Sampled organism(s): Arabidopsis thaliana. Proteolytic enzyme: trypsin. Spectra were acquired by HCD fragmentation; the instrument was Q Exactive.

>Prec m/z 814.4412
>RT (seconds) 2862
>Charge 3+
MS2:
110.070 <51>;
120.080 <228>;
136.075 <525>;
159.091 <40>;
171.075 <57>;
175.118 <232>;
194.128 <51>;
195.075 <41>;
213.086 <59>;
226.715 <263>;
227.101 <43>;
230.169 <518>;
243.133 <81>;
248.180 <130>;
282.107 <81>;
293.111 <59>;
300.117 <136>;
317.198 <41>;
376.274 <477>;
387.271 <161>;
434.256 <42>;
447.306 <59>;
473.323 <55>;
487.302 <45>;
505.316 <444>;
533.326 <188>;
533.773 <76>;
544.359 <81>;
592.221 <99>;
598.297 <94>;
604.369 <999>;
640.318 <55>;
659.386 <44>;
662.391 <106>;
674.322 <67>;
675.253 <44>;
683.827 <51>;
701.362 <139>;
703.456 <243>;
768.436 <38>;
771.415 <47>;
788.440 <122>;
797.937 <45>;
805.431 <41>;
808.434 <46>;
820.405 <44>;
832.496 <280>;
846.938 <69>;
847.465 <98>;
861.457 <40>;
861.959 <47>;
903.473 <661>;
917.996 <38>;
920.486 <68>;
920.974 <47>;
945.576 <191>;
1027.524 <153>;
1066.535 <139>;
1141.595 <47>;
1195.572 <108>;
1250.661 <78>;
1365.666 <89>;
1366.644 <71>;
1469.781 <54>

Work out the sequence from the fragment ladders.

Taking the precursor at m/z 814.4412 with its charge of 3+, we get a neutral mass of 2440.302 Da.

Starting from water plus a proton (19.018), the y series reads from the C-terminus:
y1 376.274: +357.256 = K(+229.16)
y2 505.316: +129.042 = E
y4 703.456: +198.140 = a gap consistent with V + V
y5 832.496: +129.040 = E
y6 945.576: +113.080 = L/I
Mass difference, last y ion to MH+: 1495.73 = residues left unassigned

b ions read from the N-terminal end; the starting point is a proton (1.007):
b2 434.256: +433.249 = a gap that could be F + G, after taking off the terminal +229.16
b3 533.326: +99.070 = V
b4 604.369: +71.043 = A
b6 788.440: +184.071 = a gap that could be P + S
b7 903.473: +115.033 = D
b8 1066.535: +163.062 = Y
b9 1195.572: +129.037 = E

Between the cleavages of b 1195.572 and y 945.576, by the precursor mass: 301.17 = residues left unassigned

Putting the steps together: [gap 433.249]VA[gap 184.071]DYE[gap 301.17]LE[gap 198.140]EK(tmt). This is not a full sequence. Any L could be I.

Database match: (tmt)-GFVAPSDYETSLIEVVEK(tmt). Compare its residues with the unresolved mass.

433.249: (tmt)-GF, 433.253 by calculation
184.071: PS, 184.085 by calculation
301.17: TSL, 301.164 by calculation
198.140: VV, 198.137 by calculation
The whole peptide comes to 2440.314 Da, against 2440.302 measured.

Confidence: almost certain, 99%
Peak identities:
- y1, 376.274
- y2, 505.316
- y4, 703.456
- y5, 832.496
- y6, 945.576
- b2, 434.256
- b3, 533.326
- b4, 604.369
- b6, 788.440
- b7, 903.473
- b8, 1066.535
- b9, 1195.572
- y2-H2O, 487.302
- y13-H2O²⁺, 861.959
- prec-H2O³⁺, 808.434
- IE internal, 243.133
- PSD-H2O internal, 282.107
- YE internal, 293.111
- PSD internal, 300.117
- PSDYE internal, 592.221
- immonium F, 120.080
- immonium Y, 136.075
- intact tag, 230.169